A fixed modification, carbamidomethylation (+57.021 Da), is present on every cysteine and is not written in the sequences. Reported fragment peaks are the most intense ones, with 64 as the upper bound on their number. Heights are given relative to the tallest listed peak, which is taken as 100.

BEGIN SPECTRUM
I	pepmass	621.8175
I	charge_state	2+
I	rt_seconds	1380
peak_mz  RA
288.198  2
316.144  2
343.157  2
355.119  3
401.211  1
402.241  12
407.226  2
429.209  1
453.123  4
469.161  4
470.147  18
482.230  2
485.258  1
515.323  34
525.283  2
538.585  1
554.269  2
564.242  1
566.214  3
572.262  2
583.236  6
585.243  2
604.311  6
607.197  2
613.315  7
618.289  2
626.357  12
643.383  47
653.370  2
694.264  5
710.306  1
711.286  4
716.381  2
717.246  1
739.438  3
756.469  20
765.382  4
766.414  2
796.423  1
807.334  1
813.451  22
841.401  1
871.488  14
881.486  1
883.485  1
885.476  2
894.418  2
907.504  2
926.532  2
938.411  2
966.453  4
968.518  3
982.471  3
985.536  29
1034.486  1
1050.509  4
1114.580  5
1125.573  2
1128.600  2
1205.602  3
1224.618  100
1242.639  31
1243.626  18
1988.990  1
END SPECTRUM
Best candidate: QENDLQINIR
Assignment confidence: almost certain, 99%
Chemical formula: C51H87N17O19 | Theoretical neutral mass: 1241.6364 Da | Precursor error: -12.8 ppm | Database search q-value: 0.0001 | Source protein: Cytoskeleton assembly control protein (PDIGIT_LOCUS8702, A0A9W4UFQ7) | Protein positions: 10-19 | Taxon: Periconia digitata | Observed mass: 1241.620 Da | Order taken from the database: I9-R10
Interpreted peaks: 288.198 is y2+, 343.157 is internal-NDL, 355.119 is b3-NH3+, 402.241 is y3+, 469.161 is b4-H2O+, 470.147 is b4-NH3+, 515.323 is y4+, 583.236 is b5-NH3+, 613.315 is precursor-NH3++, 626.357 is y5-NH3+, 643.383 is y5+, 710.306 is b6-H2O+, 711.286 is b6-NH3+, 739.438 is y6-NH3+, 756.469 is y6+, 841.401 is b7+, 871.488 is y7+, 938.411 is b8-NH3+, 968.518 is y8-NH3+, 985.536 is y8+, 1050.509 is b9-H2O+, 1114.580 is y9+, 1242.639 is precursor+

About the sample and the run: Source species: Periconia digitata. Experimental condition: strain: Y3 (CNCM I-4278); material: mycelium. Protease used: trypsin. The mass spectrometer was timsTOF Pro.